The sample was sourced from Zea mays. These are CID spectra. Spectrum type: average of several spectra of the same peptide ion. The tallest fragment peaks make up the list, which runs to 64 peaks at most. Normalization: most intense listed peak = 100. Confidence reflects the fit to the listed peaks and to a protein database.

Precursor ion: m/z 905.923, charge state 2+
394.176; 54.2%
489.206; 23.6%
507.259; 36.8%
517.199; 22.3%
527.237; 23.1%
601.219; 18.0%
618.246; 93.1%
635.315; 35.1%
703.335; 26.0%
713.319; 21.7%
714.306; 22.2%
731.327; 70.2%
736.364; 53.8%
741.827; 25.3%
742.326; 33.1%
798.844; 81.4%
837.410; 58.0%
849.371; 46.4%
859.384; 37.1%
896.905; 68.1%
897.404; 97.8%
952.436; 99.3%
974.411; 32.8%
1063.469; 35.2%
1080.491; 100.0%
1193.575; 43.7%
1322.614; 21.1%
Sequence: ITNC(+57.02)EIQDTTQIHTH
Confidence: 0.99
Mods: carbamidomethylation on C4
Elemental formula: C74H119N23O28S
Calculated mass: 1809.8316 Da
Share of listed intensity explained: 98%
Bond coverage: 12 of 14
Order taken from the database: H13-H15
Fragment annotation: 394.18 (y3), 507.26 (y4), 635.32 (y5), 736.36 (y6), 837.41 (y7), 952.44 (y8), 1080.49 (y9), 1193.58 (y10), 1322.61 (y11), 741.83 (y12^2), 798.84 (y13^2), 849.37 (y14^2), 489.21 (b4), 618.25 (b5), 731.33 (b6), 859.38 (b7), 974.41 (b8), 1063.47 (y9-NH3), 601.22 (b5-NH3), 713.32 (b6-H2O), 714.31 (b6-NH3), 703.34 (a6), 896.91 (parent-H2O^2), 897.40 (parent-NH3^2), 517.20 (int NC(+57.02)EI), 742.33 (y12^2+i)